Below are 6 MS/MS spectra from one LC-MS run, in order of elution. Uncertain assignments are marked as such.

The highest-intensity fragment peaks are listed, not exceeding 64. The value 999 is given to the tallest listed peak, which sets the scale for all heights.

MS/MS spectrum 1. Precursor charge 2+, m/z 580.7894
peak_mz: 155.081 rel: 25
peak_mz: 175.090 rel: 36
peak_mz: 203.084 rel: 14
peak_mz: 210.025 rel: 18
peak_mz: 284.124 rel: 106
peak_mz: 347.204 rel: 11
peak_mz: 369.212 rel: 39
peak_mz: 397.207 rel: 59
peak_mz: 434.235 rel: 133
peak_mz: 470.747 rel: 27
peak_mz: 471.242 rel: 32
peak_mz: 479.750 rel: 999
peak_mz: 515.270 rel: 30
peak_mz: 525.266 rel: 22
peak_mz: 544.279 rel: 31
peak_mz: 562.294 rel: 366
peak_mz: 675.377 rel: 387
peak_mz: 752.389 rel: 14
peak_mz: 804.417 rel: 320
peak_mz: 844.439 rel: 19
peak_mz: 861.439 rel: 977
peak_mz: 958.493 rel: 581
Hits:
#1 MAPGEIQSTAR (0.99)
Elemental formula: C47H81N15O17S
Calculated mass: 1159.5656 Da
Organism: Clavibacter nebraskensis
Fragment matches: y9^2 (479.750), y8 (861.439), y9 (958.493), y6 (675.377), y5 (562.294), y7 (804.417), y4 (434.235), int(PGE) (284.124), int(PGEI) (397.207), a2 (175.090), y5-18 (544.279), y10^2 (515.270), y9-18^2 (470.747), int(PG) (155.081), int(PGEIQ) (525.266), b2 (203.084), y3 (347.204)

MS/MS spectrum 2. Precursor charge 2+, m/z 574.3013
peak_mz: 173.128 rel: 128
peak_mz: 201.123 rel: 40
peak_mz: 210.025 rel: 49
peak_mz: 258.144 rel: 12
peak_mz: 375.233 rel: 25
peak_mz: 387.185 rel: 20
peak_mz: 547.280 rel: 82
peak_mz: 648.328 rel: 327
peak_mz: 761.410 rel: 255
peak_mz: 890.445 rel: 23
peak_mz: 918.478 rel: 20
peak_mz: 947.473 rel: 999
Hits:
#1 TVGEITGDVTR (0.99)
Elemental formula: C47H82N14O19
Calculated mass: 1146.5881 Da
Organism: Clavibacter nebraskensis
Fragment matches: y9 (947.473), y6 (648.328), y7 (761.410), a2 (173.128), y5 (547.280), b2 (201.123), y3 (375.233), y8 (890.445), b4 (387.185), b3 (258.144)

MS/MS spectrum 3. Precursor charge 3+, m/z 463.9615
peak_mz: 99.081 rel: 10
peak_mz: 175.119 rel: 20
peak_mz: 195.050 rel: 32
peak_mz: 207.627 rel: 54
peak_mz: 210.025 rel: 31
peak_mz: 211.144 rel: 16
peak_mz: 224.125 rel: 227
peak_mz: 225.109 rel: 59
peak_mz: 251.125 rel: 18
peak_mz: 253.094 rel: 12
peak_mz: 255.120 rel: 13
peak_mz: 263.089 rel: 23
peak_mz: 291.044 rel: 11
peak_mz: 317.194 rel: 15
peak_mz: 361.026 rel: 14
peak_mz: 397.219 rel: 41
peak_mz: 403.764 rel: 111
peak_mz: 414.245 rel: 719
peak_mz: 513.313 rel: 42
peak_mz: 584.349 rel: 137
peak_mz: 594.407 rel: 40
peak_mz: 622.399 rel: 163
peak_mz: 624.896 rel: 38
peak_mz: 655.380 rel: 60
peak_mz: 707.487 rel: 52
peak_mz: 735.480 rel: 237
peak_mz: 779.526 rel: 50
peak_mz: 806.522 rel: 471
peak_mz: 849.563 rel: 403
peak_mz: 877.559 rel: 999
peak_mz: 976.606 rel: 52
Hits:
#1 AALRPLLAAVPAAR (0.99)
Elemental formula: C63H112N20O15
Calculated mass: 1388.8616 Da
Organism: Clavibacter nebraskensis
Fragment matches: b9 (877.559), y4 (414.245), b8 (806.522), a9 (849.563), b7 (735.480), b6 (622.399), y6 (584.349), b8^2 (403.764), y7 (655.380), y4^2 (207.627), a7 (707.487), y5 (513.313), y4-17 (397.219), a6 (594.407), y1 (175.119), int(PL) (211.144), y3 (317.194)

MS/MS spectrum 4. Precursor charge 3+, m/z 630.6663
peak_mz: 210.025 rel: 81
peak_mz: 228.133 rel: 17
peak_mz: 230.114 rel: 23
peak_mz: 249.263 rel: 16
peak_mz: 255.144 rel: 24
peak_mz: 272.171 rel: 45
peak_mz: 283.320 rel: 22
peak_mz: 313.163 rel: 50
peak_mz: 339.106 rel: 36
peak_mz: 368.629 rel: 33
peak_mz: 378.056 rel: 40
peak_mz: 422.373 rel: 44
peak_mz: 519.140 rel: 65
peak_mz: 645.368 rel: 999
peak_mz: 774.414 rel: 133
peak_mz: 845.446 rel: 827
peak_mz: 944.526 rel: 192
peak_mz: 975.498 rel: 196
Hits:
#1 VQSAISMTQVAEPYIPR (0.90)
Elemental formula: C83H136N22O26S
Calculated mass: 1888.9717 Da
Organism: Clavibacter nebraskensis
Fragment matches: y5 (645.368), y7 (845.446), y8 (944.526), y6 (774.414), y2 (272.171), y2-17 (255.144), int(TQ) (230.114), b2 (228.133)

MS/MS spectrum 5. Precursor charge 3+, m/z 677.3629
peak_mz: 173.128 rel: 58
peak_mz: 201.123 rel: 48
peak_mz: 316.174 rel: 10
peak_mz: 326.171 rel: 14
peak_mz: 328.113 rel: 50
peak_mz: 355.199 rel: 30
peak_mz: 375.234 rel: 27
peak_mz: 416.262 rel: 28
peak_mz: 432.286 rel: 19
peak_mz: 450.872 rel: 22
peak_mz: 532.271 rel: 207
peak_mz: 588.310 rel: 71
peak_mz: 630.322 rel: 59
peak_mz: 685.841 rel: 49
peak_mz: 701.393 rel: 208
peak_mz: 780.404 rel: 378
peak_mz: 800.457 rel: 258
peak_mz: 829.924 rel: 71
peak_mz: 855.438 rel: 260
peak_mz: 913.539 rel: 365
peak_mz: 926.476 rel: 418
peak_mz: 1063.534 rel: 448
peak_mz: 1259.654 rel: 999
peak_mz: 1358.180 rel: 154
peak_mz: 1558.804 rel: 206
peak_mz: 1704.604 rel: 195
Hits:
#1 SLATVGIEPVHAAFFDTVR (0.90)
Elemental formula: C93H144N24O27
Calculated mass: 2029.0633 Da
Organism: Clavibacter nebraskensis
Fragment matches: y11 (1259.654), y9 (1063.534), y8 (926.476), y7 (855.438), y9^2 (532.271), y14 (1558.804), a2 (173.128), y12-18^2 (685.841), b2 (201.123), b4-18 (355.199), y3 (375.234), int(EPV) (326.171)
Likely co-fragmented peptide: DPDILVLGDLQR [z=2] - b3 (328.113), y3 (416.262), y5 (588.310), y6 (701.393)

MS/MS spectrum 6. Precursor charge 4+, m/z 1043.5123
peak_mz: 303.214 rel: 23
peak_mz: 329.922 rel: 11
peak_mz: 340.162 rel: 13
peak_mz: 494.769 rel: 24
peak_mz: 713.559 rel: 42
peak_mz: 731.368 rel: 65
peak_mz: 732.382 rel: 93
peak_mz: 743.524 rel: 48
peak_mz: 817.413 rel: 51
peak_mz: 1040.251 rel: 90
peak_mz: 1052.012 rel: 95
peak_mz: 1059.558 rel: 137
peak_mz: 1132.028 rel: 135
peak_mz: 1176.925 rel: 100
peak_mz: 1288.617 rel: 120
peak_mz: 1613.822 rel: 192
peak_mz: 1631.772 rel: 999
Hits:
#1 FAPSLEGVAPVHIYEAMVTGPQNMPVFNDTNISPEDKR (0.60)
Fragment matches: y9 (1059.558), y11 (1288.617), b14-18^2 (732.382), y6 (731.368), y2 (303.214), int(PQN) (340.162)

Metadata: Sample species: Clavibacter nebraskensis NCPPB 2581. Conditions of this sample: material: bacterial secretome; strain: DOAB232 (weakly aggressive); medium: tomato xylem sap (non-host). The digest was prepared with trypsin. Acquisition instrument: Q Exactive.